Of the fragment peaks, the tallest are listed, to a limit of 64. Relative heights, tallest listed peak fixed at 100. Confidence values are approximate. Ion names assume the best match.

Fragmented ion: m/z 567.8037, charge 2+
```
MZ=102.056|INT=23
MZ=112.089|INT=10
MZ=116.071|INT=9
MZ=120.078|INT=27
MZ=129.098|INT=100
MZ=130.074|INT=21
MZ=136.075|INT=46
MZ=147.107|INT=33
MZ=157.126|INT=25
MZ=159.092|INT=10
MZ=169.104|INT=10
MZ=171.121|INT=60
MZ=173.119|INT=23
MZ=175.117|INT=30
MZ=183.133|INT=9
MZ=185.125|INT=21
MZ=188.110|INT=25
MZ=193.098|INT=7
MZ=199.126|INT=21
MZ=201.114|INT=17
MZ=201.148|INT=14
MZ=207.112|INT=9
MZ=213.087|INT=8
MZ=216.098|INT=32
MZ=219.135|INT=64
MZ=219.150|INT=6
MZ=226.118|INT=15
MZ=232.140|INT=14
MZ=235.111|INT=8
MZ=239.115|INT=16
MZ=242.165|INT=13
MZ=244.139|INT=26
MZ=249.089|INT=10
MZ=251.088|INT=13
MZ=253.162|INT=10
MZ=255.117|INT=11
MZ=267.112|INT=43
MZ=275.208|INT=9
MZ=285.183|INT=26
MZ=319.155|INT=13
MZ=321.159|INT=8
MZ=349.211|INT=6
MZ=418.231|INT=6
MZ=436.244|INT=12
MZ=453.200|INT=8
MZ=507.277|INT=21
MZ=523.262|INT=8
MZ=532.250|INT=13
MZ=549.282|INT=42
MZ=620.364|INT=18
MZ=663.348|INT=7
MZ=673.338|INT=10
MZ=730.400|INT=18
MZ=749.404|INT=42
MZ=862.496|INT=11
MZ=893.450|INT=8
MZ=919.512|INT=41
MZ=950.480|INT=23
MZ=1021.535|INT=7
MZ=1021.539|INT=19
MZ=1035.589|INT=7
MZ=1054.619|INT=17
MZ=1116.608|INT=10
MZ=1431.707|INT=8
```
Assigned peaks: {"349.211": "y3 +TTK", "436.244": "y4 +S", "507.277": "y5 +A", "620.364": "y6 +I", "749.404": "y7 +E", "862.496": "y8 +I", "919.512": "y9 +G", "216.098": "b2 +NT", "418.231": "y4-H2O", "102.056": "immonium E"}
Candidate: NTGIEIASTTK
Chance of being right: 99%
Modifications: none; Calculated mass: 1133.5928 Da; Precursor error: +0.0 ppm; Intensity explained: 17%; Backbone bonds with an ion: 7 of 10; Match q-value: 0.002; Precursor neutral mass: 1133.593 Da; Stretches of unproven order: N1-T2, T9-K11

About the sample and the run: Proteins were digested with trypsin.